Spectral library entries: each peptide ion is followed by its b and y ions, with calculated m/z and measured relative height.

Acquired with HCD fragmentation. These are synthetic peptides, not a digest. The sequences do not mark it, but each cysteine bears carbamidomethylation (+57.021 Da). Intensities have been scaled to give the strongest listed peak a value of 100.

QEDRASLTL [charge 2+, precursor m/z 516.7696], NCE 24
132.102|40 "y1", 233.150|100 "y2", 258.108|7 "b2", 344.156|4 "b6^2", 346.234|4 "y3",
373.135|1 "b3", 400.698|17 "b7^2", 433.266|1 "y4", 451.222|62 "b8^2", 504.303|1 "y5",
529.237|2 "b4", 600.274|4 "b5", 660.404|2 "y6", 687.306|13 "b6", 775.431|16 "y7",
800.390|80 "b7", 901.437|32 "b8", 904.473|6 "y8"

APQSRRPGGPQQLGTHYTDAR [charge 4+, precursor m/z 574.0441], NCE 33
169.097|2 "b2", 175.119|6 "y1", 246.156|100 "y2", 313.151|1 "y5^2", 348.699|3 "b6^2",
361.183|4 "y3", 378.204|3 "b11^3", 381.680|14 "y6^2", 420.890|2 "b12^3", 432.204|3 "y7^2",
454.246|3 "b9^2", 458.585|1 "b13^3", 460.715|2 "y8^2", 462.231|23 "y4", 462.897|1 "y12^3",
502.773|1 "b10^2", 511.274|4 "b15^3", 556.961|16 "b16^3", 566.802|17 "b11^2", 611.315|4 "b17^3",
625.294|49 "y5", 630.831|22 "b12^2", 644.998|4 "b18^3", 683.340|51 "b19^3", 687.373|6 "b13^2",
696.390|1 "b6", 707.019|1 "b20^3", 715.884|22 "b14^2", 722.352|1 "y13^2", 762.353|9 "y6",
766.408|44 "b15^2", 799.390|2 "y15^2", 834.938|15 "b16^2", 863.401|3 "y7", 920.422|7 "y8",
1033.506|1 "y9"

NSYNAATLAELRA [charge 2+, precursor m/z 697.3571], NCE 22
202.082|42 "b2", 246.156|23 "y2", 359.240|23 "y3", 365.146|52 "b3", 479.188|29 "b4",
488.283|41 "y4", 515.288|2 "y10^2", 550.226|51 "b5", 559.320|73 "y5", 596.820|34 "y11^2",
621.263|20 "b6", 640.336|7 "y12^2", 652.833|39 "b12^2", 672.404|48 "y6", 722.310|11 "b7",
773.452|86 "y7", 835.394|10 "b8", 844.489|100 "y8", 906.432|9 "b9", 915.526|51 "y9",
1029.569|82 "y10", 1035.474|5 "b10", 1148.558|4 "b11", 1192.632|29 "y11"

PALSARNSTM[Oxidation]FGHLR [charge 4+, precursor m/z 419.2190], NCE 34
169.097|56 "b2", 175.119|88 "y1", 213.135|18 "y3^2", 241.645|12 "y4^2", 282.181|9 "b3",
288.203|36 "y2", 315.180|20 "y5^2", 355.701|7 "b7^2", 399.217|16 "b8^2", 425.262|48 "y3",
449.741|10 "b9^2", 482.283|100 "y4", 526.272|8 "y14^3", 629.352|90 "y5", 653.328|16 "y11^2",
696.844|79 "y12^2", 753.386|8 "y13^2", 877.435|6 "y7", 898.474|9 "b9"

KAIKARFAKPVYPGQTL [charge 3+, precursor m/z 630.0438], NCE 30
132.102|38 "y1", 200.139|8 "b2", 233.150|100 "y2", 313.223|8 "b3", 507.832|11 "b9^2",
515.282|38 "y5", 605.893|9 "b11^2", 687.424|83 "b12^2", 735.951|10 "b13^2", 764.462|28 "b14^2",
828.491|88 "b15^2", 879.015|15 "b16^2", 880.515|13 "y16^2", 886.562|15 "b8"

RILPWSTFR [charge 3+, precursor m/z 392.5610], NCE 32
175.119|38 "y1", 270.192|24 "b2", 322.187|11 "y2", 383.277|100 "b3", 423.235|17 "y3",
510.267|71 "y4", 666.409|6 "b5", 696.346|13 "y5"

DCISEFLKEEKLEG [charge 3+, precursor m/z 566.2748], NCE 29
205.082|3 "y2", 276.065|55 "b2", 318.166|3 "y3", 389.149|4 "b3", 416.724|5 "y7^2",
446.261|3 "y4", 473.266|3 "y8^2", 476.181|1 "b4", 546.800|10 "y9^2", 575.304|3 "y5",
611.322|10 "y10^2", 654.838|100 "y11^2", 704.346|6 "y6", 711.380|93 "y12^2", 752.292|1 "b6",
791.395|2 "y13^2", 832.441|8 "y7", 945.525|3 "y8", 1092.594|2 "y9", 1221.636|1 "y10",
1308.668|1 "y11"

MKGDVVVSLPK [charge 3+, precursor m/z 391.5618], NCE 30
147.113|13 "y1", 216.599|3 "b4^2", 244.166|100 "y2", 260.143|4 "b2", 266.133|1 "b5^2",
272.179|2 "y5^2", 317.164|1 "b3", 357.250|8 "y3", 432.191|12 "b4", 444.282|30 "y4",
531.260|35 "b5", 543.350|37 "y5", 630.328|18 "b6", 642.419|3 "y6"

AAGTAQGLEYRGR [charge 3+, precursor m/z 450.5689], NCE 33
143.081|17 "b2", 175.119|11 "y1", 200.103|5 "b3", 232.140|2 "y2", 276.156|4 "y4^2",
301.151|2 "b4", 340.677|1 "y5^2", 397.219|9 "y6^2", 425.730|14 "y7^2", 489.759|18 "y8^2",
525.278|35 "y9^2", 551.305|3 "y4", 575.802|16 "y10^2", 604.313|100 "y11^2", 639.831|18 "y12^2",
850.453|2 "y7"

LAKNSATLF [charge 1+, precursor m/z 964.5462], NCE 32
185.128|16 "b2", 313.223|32 "b3", 427.266|97 "b4", 514.298|51 "b5", 585.336|100 "b6",
686.383|65 "b7", 780.425|68 "y7", 799.467|98 "b8"

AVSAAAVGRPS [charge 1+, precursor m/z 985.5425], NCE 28
400.219|15 "b5", 471.256|38 "b6", 570.325|19 "b7", 627.346|6 "b8", 783.447|100 "b9",
880.500|19 "b10"

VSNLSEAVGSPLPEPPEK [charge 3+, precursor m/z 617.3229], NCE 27
147.113|5 "y1", 187.108|40 "b2", 301.151|34 "b3", 348.682|44 "y6^2", 373.208|5 "y3",
414.235|14 "b4", 470.261|91 "y4", 696.356|100 "y6", 701.346|13 "b7", 809.440|20 "y7",
832.430|6 "y16^2", 875.947|4 "y17^2", 906.493|5 "y8", 1050.547|13 "y10", 1220.652|7 "y12"

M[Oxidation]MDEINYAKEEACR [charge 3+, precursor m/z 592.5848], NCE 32
175.119|35 "y1", 279.083|12 "b2", 335.150|10 "y2", 394.110|6 "b3", 396.687|22 "y6^2",
406.187|30 "y3", 432.206|18 "y7^2", 513.737|16 "y8^2", 523.153|5 "b4", 535.229|48 "y4",
570.759|38 "y9^2", 627.301|30 "y10^2", 664.272|100 "y5", 691.822|27 "y11^2", 749.336|81 "y12^2",
792.367|75 "y6", 814.856|19 "y13^2", 863.404|67 "y7", 1026.467|22 "y8", 1140.510|25 "y9"